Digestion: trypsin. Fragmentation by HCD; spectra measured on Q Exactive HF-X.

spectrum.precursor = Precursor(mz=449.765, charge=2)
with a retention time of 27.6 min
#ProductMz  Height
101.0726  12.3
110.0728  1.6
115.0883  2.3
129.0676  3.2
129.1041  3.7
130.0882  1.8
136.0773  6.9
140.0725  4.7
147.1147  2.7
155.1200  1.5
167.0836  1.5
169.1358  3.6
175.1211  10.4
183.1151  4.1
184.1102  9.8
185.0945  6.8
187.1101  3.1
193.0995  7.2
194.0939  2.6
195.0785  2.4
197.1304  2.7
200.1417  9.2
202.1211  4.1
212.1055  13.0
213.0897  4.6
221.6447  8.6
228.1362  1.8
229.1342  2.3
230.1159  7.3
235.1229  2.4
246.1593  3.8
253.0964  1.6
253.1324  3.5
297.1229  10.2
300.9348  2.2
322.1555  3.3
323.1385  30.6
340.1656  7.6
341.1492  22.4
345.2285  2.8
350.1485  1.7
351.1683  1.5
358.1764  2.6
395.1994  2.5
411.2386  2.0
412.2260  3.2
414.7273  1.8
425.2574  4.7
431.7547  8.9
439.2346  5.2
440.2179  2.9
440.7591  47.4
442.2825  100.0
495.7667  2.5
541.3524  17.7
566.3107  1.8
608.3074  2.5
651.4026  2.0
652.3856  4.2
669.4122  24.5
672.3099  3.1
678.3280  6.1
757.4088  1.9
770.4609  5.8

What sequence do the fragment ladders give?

For the precursor at m/z 449.765 in charge state 2+, the neutral mass is 897.515 Da.

y ladder from the C-terminus, baseline water + proton = 19.018:
y1 175.1211: +156.1033 = R
y2 246.1593: +71.0382 = A
y3 345.2285: +99.0692 = V
y4 442.2825: +97.0540 = P
y5 541.3524: +99.0699 = V
y6 669.4122: +128.0598 = Q
y7 770.4609: +101.0487 = T
Taking the last y ion from MH+ leaves 128.06 = Q

b-ion ladder, read starting at the N-terminus, from a single proton (1.007):
b2 230.1159: +229.1086 = possibly Q + T
b3 358.1764: +128.0605 = Q

The peptide QTQVPVAR is the match, with a theoretical mass of 897.503 Da.

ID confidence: 99%
Fragment ions: 175.1211: y1, 246.1593: y2, 345.2285: y3, 442.2825: y4, 221.6447: y4^2, 541.3524: y5, 669.4122: y6, 770.4609: y7, 230.1159: b2, 358.1764: b3, 229.1342: y2-NH3, 425.2574: y4-NH3, 652.3856: y6-NH3, 212.1055: b2-H2O, 213.0897: b2-NH3, 340.1656: b3-H2O, 341.1492: b3-NH3, 439.2346: b4-H2O, 440.2179: b4-NH3, 101.0726: a1, 202.1211: a2, 440.7591: precursor-H2O^2, 169.1358: VP-CO internal, 197.1304: VP internal, 200.1417: QV-CO internal, 228.1362: QV internal